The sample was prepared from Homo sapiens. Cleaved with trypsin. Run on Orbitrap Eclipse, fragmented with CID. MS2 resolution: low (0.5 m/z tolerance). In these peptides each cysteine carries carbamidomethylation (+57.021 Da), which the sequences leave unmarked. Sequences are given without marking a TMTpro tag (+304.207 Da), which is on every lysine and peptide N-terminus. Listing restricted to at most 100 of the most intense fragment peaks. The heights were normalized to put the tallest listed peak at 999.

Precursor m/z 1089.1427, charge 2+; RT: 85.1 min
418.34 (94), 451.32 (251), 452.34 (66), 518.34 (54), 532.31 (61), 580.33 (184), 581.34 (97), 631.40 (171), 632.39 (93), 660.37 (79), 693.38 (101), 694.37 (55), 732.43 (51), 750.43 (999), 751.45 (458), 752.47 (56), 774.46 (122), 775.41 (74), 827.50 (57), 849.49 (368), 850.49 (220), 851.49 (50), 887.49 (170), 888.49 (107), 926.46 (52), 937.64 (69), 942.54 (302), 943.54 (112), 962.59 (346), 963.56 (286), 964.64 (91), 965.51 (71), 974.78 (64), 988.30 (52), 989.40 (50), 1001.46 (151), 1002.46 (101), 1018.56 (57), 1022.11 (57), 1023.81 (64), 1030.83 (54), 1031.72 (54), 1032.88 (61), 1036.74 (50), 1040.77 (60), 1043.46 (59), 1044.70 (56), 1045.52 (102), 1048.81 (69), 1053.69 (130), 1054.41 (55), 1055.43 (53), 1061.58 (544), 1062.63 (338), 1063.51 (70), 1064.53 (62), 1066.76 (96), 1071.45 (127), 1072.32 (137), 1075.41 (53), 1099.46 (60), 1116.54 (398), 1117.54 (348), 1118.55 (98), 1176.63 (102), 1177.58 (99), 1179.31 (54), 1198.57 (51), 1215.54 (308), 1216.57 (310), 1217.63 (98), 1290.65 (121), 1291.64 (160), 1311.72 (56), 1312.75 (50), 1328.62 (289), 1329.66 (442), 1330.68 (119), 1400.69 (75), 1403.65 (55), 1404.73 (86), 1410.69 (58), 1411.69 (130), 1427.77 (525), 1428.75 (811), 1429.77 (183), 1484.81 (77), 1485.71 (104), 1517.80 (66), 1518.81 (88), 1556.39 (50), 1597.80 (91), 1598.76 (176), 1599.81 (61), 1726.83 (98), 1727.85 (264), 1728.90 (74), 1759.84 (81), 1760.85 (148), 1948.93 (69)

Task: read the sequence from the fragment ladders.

Neutral mass 2176.271 Da (precursor m/z 1089.1427, 2+).

y ions, from the C-terminus, starting at water plus a proton (19.018):
y1 451.32: +432.30 = K(+304.21)
y2 580.33: +129.01 = E
y3 693.38: +113.05 = L/I
y4 750.43: +57.05 = G
y5 849.49: +99.06 = V
y6 962.59: +113.10 = L/I
y7 1061.58: +98.99 = V
y8 1176.63: +115.05 = D
y9 1290.65: +114.02 = N
y11 1517.80: +227.15 = a gap (could be A + R, or L/I + N, or Q + V, in either order)
y13 1759.84: +242.04 = a gap (could be E + L/I, or N + Q, in either order)
Mass difference, last y ion to MH+: 417.44 = L/I with the terminal +304.21

The b ladder begins at 1.007 (a proton) and is read from the N-terminus:
b1 418.34: +417.33 = L/I with the terminal +304.21
b2 532.31: +113.97 = N
b3 660.37: +128.06 = Q
b4 774.46: +114.09 = N
b5 887.49: +113.03 = L/I
b6 1001.46: +113.97 = N
b7 1116.54: +115.08 = D
b8 1215.54: +99.00 = V
b9 1328.62: +113.08 = L/I
b10 1427.77: +99.15 = V
b11 1484.81: +57.04 = G
b12 1597.80: +112.99 = L/I
b13 1726.83: +129.03 = E
The gap from the last b ion to the whole peptide (MH+, less water) is 432.44, which corresponds to K(+304.21)

The matching peptide is LNQNLNDVLVGLEK; 2176.271 Da is its calculated mass. Note that the steps do not separate L from I.

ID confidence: very strong, 99%
Identified fragments:
b1: 418.34
y1: 451.32
y1 13C: 452.34
b2: 532.31
y2: 580.33
b3: 660.37
y3: 693.38
y3 13C: 694.37
y4-H2O: 732.43
y4: 750.43
y4 13C: 751.45
b4: 774.46
b4 13C: 775.41
y5: 849.49
y5 13C: 850.49
b5: 887.49
b5 13C: 888.49
y6: 962.59
b6: 1001.46
b6 13C: 1002.46
y7: 1061.58
y7 13C: 1062.63
b7-NH3: 1099.46
b7: 1116.54
b7 13C: 1117.54
y8: 1176.63
b8-NH3: 1198.57
b8: 1215.54
y9: 1290.65
b9-NH3: 1311.72
b9-NH3 13C: 1312.75
b9: 1328.62
b10-NH3: 1410.69
b10: 1427.77
b11: 1484.81
y11: 1517.80
b12: 1597.80
b13: 1726.83
y13: 1759.84